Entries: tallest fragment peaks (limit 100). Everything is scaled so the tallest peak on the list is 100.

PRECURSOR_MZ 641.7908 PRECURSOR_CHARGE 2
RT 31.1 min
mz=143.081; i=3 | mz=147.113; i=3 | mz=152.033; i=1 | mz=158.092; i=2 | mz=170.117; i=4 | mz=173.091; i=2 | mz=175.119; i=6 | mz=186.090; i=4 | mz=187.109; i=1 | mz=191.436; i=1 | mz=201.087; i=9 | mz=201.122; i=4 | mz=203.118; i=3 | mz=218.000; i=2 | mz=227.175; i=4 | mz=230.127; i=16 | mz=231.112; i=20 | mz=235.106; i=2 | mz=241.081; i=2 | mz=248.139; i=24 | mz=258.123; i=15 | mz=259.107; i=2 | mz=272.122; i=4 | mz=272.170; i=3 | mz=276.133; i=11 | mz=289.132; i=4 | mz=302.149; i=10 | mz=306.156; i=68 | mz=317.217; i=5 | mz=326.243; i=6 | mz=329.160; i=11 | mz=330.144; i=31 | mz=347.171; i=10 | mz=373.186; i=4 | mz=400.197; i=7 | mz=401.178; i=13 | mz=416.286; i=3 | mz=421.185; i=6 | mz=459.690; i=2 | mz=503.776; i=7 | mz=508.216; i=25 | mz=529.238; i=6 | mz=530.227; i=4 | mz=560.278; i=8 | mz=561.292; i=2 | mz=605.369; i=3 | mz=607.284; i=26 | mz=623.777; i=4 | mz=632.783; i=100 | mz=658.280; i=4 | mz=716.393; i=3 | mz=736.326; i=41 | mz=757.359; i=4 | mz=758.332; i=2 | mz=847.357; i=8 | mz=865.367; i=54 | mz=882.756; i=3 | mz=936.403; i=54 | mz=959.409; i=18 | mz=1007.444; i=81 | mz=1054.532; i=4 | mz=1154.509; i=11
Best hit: QFAAEEVSDMR (confidence 99%)
Modifications: none; Calculated monoisotopic mass: 1281.5660 Da; Mass error: +0.9 ppm; Intensity explained: 83%; Bond coverage: 10 of 10
Fragment matches:
mz,ion
143.081,int(AA)
158.092,y1-17
173.091,int(AE-28)
175.119,y1
187.109,int(VS)
201.087,int(AE)
248.139,a2
258.123,b2-18
259.107,b2-17
272.122,int(AAE)
276.133,b2
289.132,y2-17
306.156,y2
329.160,b3-18
330.144,b3-17
347.171,b3
400.197,b4-18
401.178,b4-17
421.185,y3
508.216,y4
529.238,b5-18
530.227,b5-17
607.284,y5
632.783,prec-18^2
658.280,b6-18
736.326,y6
758.332,b7-17
847.357,y7-18
865.367,y7
936.403,y8
959.409,b9-18
1007.444,y9
1154.509,y10

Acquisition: The sample is from Arabidopsis thaliana. Enzyme: trypsin. The measurements were made on Q Exactive.